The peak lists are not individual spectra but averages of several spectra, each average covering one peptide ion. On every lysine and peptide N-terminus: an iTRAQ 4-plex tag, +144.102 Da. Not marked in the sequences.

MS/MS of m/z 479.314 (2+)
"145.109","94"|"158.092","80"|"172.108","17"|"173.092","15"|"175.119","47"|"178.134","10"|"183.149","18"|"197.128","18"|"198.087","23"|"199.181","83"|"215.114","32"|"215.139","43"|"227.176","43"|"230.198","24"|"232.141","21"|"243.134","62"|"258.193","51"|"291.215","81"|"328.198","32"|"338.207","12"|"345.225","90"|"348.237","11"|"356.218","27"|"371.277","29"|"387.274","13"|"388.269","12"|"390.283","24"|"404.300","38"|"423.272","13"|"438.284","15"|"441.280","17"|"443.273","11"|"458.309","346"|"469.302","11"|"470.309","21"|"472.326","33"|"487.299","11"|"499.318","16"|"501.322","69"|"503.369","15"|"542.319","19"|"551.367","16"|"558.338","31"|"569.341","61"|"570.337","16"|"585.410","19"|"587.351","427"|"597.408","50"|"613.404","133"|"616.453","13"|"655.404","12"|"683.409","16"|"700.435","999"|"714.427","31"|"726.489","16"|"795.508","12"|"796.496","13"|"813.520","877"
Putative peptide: LLELIGR
Reliability: 0.99
Modified residues: only the fixed ones | Calculated mass: 956.6141 Da | Share of listed intensity explained: 66% | Order taken from the database: none
Matched peaks:
| m/z | ion |
|---|---|
| 145.109 | whole tag |
| 158.092 | y(1)-NH3 |
| 175.119 | y(1) |
| 199.181 | internal-LI-CO |
| 215.114 | y(2)-NH3 |
| 215.139 | internal-LE-CO |
| 227.176 | internal-LI |
| 230.198 | a(1) |
| 232.141 | y(2) |
| 243.134 | internal-LE |
| 258.193 | b(1) |
| 328.198 | y(3)-NH3 |
| 338.207 | internal-LEL-H2O |
| 345.225 | y(3) |
| 356.218 | internal-LEL |
| 371.277 | b(2) |
| 441.280 | y(4)-NH3 |
| 458.309 | y(4) |
| 469.302 | internal-LELI |
| 470.309 | precursor-H2O 2+ |
| 472.326 | a(3) |
| 569.341 | y(5)-H2O |
| 570.337 | y(5)-H2O M+1 |
| 585.410 | a(4) |
| 587.351 | y(5) |
| 613.404 | b(4) |
| 683.409 | y(6)-NH3 |
| 700.435 | y(6) |
| 726.489 | b(5) |

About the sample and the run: Source organism: Plasmodium falciparum. Fragmentation type: HCD.